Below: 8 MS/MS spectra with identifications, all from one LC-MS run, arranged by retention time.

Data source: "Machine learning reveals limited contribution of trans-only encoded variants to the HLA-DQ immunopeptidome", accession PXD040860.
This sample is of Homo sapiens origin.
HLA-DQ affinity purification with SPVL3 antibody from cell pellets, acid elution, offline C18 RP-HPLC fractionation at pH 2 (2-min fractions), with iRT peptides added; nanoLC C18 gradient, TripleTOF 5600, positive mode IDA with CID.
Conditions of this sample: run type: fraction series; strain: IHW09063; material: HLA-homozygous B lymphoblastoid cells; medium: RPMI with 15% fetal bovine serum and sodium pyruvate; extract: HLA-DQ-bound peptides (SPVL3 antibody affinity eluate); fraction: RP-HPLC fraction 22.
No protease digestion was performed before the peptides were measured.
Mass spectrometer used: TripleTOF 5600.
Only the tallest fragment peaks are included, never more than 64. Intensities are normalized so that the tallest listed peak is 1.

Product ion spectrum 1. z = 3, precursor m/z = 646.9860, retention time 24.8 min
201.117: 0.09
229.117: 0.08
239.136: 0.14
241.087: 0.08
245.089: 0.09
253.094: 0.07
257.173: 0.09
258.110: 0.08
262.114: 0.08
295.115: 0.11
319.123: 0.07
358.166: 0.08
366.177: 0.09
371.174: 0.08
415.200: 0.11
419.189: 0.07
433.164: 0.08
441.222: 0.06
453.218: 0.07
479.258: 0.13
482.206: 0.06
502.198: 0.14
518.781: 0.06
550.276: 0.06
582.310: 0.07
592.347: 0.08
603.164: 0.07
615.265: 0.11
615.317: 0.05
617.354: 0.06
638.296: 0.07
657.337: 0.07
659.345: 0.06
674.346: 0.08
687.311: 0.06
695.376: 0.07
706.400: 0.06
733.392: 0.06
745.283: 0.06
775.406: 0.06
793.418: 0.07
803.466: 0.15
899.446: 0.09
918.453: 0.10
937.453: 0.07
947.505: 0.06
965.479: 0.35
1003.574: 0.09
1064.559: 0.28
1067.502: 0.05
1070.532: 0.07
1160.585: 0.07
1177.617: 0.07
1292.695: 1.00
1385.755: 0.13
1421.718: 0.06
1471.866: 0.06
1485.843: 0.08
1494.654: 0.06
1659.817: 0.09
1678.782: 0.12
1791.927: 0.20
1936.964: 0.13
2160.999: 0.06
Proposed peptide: ILHDINSDGVLDEQELE
Reliability: 99%
Could also be: none in contention
Calculated mass: 1937.9218 Da
Taxon: Homo sapiens
Measured neutral mass: 1937.936 Da
Identified fragments:
ion	m/z
internal-DI	229.12
internal-HD	253.09
internal-EQ	258.11
internal-LDE	358.17
internal-LHD	366.18
b(4)	479.26
b(5)	592.35
b(12)-NH3++	638.30
b(6)	706.40
y(6)-NH3	745.28
b(14)++	775.41
b(7)	793.42
b(9)-H2O	947.51
b(9)	965.48
b(10)	1064.56
b(11)-NH3	1160.59
b(11)	1177.62
b(12)	1292.70
b(13)	1421.72
b(15)	1678.78
b(16)	1791.93

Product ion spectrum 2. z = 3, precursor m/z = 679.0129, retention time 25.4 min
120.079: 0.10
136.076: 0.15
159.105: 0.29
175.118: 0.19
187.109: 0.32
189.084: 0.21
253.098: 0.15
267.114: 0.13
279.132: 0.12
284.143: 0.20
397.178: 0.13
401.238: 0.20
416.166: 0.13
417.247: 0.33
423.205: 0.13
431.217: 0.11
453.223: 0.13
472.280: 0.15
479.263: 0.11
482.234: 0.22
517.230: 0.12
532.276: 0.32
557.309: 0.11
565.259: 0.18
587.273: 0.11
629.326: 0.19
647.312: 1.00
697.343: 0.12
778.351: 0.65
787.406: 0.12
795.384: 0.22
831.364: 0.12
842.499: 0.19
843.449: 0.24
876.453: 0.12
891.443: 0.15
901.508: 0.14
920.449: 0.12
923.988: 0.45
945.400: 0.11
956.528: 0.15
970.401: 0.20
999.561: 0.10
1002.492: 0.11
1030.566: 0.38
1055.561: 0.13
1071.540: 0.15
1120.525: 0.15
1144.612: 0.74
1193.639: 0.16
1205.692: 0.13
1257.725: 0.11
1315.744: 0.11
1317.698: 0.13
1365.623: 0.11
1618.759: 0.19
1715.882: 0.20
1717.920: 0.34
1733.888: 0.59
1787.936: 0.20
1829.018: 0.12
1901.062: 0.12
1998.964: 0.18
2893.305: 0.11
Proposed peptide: STIVLRGSTDNLMDDIER
Reliability: 99%
Could also be: none in contention
Calculated mass: 2034.0052 Da
Taxon: Homo sapiens
Measured neutral mass: 2034.017 Da
Identified fragments:
ion	m/z
y(1)	175.12
b(2)	189.08
b(4)	401.24
y(3)	417.25
y(4)	532.28
b(12)++	629.33
y(5)	647.31
y(6)	778.35
y(7)	891.44
y(16)++	923.99
b(10)	1030.57
y(9)	1120.53
b(11)	1144.61
b(12)	1257.73
y(12)	1365.62
b(15)	1618.76
y(15)-H2O	1715.88
y(15)	1733.89
y(16)-H2O	1829.02

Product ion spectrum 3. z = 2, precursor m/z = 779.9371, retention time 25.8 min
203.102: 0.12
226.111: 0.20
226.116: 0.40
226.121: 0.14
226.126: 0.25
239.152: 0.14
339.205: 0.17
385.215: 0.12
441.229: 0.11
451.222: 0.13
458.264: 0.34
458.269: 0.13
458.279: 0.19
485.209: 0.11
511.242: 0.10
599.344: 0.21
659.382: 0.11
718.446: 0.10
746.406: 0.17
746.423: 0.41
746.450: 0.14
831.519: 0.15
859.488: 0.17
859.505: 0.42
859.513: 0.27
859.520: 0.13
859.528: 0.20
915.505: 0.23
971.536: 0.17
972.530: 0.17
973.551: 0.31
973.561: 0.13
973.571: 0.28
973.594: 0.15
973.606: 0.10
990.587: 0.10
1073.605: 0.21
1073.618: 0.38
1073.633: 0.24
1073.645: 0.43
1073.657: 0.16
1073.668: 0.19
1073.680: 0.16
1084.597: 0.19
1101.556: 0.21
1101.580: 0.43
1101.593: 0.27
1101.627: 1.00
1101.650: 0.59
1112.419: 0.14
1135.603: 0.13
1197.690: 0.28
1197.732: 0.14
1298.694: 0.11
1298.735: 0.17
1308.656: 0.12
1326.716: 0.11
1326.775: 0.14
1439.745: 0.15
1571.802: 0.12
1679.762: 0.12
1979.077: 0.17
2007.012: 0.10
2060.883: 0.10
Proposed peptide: EVRTIFINQPQLT
Reliability: 98%
Could also be: none in contention
Calculated mass: 1557.8515 Da
Taxon: Homo sapiens
Measured neutral mass: 1557.860 Da
Identified fragments:
ion	m/z
internal-PQL	339.21
b(3)	385.22
y(4)-NH3	441.23
y(4)	458.26
b(5)	599.34
b(6)	746.42
a(7)	831.52
b(7)	859.51
b(8)	973.55
y(9)	1073.61
b(9)-NH3	1084.60
b(9)	1101.59
a(11)	1298.74
b(11)	1326.72

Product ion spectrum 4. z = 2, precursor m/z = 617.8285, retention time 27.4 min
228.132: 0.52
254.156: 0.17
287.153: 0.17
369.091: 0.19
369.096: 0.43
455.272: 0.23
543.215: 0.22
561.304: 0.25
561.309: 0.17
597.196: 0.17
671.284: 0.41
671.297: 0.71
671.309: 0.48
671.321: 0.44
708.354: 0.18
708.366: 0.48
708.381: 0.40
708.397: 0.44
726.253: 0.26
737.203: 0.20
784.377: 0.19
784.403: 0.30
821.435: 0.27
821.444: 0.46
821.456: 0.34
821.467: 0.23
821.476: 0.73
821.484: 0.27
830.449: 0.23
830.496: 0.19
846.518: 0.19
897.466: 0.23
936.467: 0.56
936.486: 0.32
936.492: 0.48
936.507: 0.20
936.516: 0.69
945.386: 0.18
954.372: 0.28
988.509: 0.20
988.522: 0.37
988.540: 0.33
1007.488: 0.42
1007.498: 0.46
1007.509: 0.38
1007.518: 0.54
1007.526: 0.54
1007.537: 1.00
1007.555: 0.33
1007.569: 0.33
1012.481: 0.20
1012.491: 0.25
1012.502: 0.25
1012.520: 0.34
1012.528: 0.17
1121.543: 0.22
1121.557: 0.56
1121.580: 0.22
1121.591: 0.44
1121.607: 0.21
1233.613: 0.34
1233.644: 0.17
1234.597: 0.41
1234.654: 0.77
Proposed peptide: LNADLFRGTLD
Reliability: 99%
Could also be: none in contention
Calculated mass: 1233.6354 Da
Taxon: Homo sapiens
Measured neutral mass: 1233.642 Da
Identified fragments:
ion	m/z
b(2)	228.13
y(5)	561.30
y(6)	708.37
y(7)	821.46
b(7)	830.45
y(8)	936.49
b(9)	988.52
y(9)	1007.52
y(10)	1121.56
p	1234.65

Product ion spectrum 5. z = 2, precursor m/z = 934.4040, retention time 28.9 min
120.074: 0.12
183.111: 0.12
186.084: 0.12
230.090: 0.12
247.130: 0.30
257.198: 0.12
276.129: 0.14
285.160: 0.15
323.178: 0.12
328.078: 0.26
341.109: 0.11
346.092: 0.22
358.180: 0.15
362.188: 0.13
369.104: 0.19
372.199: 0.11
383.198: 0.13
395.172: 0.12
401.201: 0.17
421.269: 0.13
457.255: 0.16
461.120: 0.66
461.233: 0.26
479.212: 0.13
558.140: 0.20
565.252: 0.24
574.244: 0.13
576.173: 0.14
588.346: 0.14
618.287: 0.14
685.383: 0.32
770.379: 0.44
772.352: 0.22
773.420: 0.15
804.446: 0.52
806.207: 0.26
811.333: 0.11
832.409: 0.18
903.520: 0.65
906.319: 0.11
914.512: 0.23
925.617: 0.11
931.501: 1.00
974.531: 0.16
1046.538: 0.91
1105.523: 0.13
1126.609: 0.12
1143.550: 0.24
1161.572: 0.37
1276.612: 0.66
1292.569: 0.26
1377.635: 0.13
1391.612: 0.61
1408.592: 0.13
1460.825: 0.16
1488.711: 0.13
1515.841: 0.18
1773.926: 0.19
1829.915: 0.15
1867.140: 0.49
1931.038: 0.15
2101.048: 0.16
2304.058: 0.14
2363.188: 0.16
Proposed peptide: VNSLRDFVDDDDDDDL
Reliability: 99%
Could also be: none in contention
Calculated mass: 1866.7755 Da
Taxon: Homo sapiens
Measured neutral mass: 1866.793 Da
Identified fragments:
ion	m/z
y(2)	247.13
internal-DDD	346.09
b(8)-H2O++	457.26
internal-DDDD	461.12
b(6)	685.38
a(7)	804.45
b(14)++	811.33
b(7)	832.41
a(8)	903.52
b(8)	931.50
b(9)	1046.54
b(10)-H2O	1143.55
b(10)	1161.57
b(11)	1276.61
b(12)	1391.61

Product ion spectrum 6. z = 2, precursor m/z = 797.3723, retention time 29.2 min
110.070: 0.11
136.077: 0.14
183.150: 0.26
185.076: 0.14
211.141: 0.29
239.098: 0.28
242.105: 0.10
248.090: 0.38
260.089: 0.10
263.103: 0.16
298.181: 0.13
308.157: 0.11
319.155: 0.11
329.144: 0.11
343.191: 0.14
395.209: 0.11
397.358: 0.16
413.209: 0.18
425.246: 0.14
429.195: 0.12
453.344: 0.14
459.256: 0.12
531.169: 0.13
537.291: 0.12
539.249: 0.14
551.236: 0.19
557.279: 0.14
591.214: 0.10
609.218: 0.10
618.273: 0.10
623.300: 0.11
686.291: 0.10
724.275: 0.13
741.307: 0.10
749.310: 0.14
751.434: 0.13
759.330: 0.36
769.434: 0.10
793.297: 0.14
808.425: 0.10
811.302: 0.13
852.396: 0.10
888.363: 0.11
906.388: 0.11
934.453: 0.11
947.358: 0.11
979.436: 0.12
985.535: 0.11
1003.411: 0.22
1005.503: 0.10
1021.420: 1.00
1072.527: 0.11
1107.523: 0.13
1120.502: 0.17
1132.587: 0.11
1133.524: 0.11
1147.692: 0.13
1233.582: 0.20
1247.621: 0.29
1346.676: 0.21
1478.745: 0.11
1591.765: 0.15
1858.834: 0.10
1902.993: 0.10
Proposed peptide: LIPISDGSSDFDVND
Reliability: 90%
Could also be: none in contention
Calculated mass: 1592.7206 Da
Taxon: Homo sapiens
Measured neutral mass: 1592.730 Da
Identified fragments:
ion	m/z
y(2)	248.09
y(3)-H2O	329.14
y(6)	724.28
y(7)-H2O	793.30
y(7)	811.30
b(10)	985.54
b(11)	1132.59
b(12)	1247.62
b(13)	1346.68

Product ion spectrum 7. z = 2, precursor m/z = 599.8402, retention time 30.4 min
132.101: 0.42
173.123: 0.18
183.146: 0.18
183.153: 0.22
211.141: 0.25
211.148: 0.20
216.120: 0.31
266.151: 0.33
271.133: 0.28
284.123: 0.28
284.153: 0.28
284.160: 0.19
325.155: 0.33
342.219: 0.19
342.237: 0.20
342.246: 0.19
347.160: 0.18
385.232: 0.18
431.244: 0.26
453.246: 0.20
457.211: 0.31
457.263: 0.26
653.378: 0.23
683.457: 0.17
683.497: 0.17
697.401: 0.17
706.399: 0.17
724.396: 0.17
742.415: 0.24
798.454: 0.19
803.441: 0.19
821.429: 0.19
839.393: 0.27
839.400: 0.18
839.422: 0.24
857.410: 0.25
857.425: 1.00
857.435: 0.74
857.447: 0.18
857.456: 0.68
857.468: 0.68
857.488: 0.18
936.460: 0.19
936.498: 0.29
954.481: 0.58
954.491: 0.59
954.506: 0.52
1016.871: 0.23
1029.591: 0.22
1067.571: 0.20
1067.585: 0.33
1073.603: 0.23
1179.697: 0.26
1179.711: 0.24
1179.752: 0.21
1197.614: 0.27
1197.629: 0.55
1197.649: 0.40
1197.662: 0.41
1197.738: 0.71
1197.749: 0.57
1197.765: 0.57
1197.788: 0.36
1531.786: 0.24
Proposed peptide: LSTVNGVADPII
Reliability: 90%
Could also be: none in contention
Calculated mass: 1197.6605 Da
Taxon: Homo sapiens
Measured neutral mass: 1197.666 Da
Identified fragments:
ion	m/z
y(1)	132.10
a(2)	173.12
internal-ADP	284.12
b(3)-H2O	284.16
y(3)	342.24
y(4)	457.26
b(8)-H2O	724.40
b(8)	742.42
y(8)	798.45
b(9)-H2O	839.42
b(9)	857.44
b(10)-H2O	936.46
b(10)	954.49
b(11)	1067.57

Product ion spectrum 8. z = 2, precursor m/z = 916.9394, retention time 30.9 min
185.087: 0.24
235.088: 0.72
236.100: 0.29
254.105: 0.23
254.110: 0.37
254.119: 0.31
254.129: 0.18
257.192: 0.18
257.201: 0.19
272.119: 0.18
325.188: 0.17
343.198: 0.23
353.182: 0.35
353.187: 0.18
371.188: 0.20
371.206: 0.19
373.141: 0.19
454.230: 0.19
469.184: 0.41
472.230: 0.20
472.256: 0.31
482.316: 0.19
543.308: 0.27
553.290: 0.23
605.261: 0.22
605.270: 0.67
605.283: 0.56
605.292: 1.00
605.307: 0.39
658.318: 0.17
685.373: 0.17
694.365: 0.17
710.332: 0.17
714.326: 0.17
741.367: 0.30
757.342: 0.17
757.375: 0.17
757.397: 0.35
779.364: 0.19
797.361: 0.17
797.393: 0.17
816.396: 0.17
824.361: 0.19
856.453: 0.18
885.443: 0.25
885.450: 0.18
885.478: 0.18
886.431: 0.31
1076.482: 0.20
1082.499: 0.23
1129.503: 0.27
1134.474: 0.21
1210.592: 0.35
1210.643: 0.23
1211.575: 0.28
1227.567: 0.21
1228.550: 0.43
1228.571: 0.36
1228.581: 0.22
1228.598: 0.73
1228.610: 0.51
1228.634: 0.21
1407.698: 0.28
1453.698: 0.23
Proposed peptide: DDLKWVEENVPSSVTD
Reliability: 90%
Could also be: none in contention
Calculated mass: 1831.8476 Da
Taxon: Homo sapiens
Measured neutral mass: 1831.864 Da
Identified fragments:
ion	m/z
y(2)	235.09
internal-PSS-H2O	254.11
internal-PSS	272.12
internal-VPSS	371.19
internal-EEN	373.14
b(4)-H2O	454.23
b(4)	472.23
y(6)	605.28
b(5)	658.32
b(13)-H2O++	741.37
b(6)	757.40
b(7)	886.43
y(10)	1076.48
b(9)	1129.50
b(10)-H2O	1210.59
b(10)-NH3	1211.58
b(10)	1228.58